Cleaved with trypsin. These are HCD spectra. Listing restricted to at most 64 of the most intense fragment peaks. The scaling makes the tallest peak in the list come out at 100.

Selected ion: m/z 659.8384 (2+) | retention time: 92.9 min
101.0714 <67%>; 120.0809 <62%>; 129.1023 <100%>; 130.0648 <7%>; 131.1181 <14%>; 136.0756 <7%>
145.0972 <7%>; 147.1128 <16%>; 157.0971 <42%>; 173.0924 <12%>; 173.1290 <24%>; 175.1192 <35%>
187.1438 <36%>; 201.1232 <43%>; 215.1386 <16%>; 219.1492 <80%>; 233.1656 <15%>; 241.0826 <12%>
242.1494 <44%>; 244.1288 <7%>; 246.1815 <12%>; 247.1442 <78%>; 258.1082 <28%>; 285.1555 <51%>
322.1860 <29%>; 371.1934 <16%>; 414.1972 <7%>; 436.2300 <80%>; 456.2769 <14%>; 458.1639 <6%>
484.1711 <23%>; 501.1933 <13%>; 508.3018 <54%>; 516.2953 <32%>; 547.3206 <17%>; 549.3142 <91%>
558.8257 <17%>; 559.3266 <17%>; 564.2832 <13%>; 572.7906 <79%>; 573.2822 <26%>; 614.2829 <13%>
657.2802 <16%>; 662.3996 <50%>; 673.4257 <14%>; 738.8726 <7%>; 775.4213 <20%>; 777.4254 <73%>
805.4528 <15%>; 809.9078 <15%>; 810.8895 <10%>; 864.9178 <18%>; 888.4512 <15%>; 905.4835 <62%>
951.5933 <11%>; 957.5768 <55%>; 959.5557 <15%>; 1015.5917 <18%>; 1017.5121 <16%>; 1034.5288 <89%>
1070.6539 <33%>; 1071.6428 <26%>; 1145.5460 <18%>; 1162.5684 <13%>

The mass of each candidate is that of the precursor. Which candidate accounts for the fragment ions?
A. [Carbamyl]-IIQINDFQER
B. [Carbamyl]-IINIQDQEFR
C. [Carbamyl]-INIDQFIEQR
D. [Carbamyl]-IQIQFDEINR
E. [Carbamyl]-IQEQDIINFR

Choice E ([Carbamyl]-IQEQDIINFR). Matched b and y fragment ions: 3 for A, 4 for B, 3 for C, 5 for D and 12 for E.

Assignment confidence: 0.99
Assignments:
101.0714 → Q immonium
120.0809 → F immonium
129.1023 → a1
157.0971 → b1
175.1192 → y1
258.1082 → int QE
285.1555 → b2
322.1860 → y2
414.1972 → b3
436.2300 → y3
501.1933 → int QEQD
549.3142 → y4
572.7906 → y9-18^2
573.2822 → y9-17^2
657.2802 → b5
662.3996 → y5
777.4254 → y6
888.4512 → y7-17
905.4835 → y7
1034.5288 → y8
1145.5460 → y9-17